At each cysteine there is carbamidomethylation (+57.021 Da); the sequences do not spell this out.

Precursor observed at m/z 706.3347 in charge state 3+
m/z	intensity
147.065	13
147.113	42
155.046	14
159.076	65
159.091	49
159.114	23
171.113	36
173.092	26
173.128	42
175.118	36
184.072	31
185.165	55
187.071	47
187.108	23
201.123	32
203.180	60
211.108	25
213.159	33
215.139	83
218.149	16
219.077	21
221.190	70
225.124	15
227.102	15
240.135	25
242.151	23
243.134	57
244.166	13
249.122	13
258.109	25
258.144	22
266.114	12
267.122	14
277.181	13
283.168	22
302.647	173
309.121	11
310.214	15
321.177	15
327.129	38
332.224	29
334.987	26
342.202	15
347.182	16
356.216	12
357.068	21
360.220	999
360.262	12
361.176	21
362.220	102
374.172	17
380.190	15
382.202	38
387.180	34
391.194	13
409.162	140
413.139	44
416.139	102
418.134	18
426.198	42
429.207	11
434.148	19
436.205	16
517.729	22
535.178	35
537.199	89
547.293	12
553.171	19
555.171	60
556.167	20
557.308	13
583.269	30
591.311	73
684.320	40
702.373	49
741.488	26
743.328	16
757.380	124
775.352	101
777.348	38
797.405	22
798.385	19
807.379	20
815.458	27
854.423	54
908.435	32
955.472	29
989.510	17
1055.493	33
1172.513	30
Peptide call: DAASVIVSAMGCTGLTFDSSK
Chance of being right: 0.90
Modified residues: only the fixed ones | Elemental formula: C88H145N23O33S2 | Bond coverage: 11 of 20 | Protein: GDP-L-fucose synthase (EmuJ_000476900, A0A068Y5G1) | Protein's organism: Echinococcus multilocularis | Precursor neutral mass: 2115.982 Da | Order taken from the database: D1-A2, S4-M10, G11-C12
Ions assigned:
y1: 147.113
a2: 159.076
b2: 187.071
b3: 258.109
y3: 321.177
b4-H2O: 327.129
b5-H2O: 426.198
y4: 436.205
y5: 583.269
y6: 684.320
y7: 797.405
y8: 854.423
y9: 955.472
y11: 1172.513

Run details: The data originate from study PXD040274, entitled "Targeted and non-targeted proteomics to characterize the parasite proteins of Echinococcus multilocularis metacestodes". Taxon: Echinococcus multilocularis. Sample details: material: metacestode vesicle tissue; method: nanoLC C18, Q Exactive, data-dependent label-free. The proteins had been digested by trypsin. Which fragmentation method? HCD.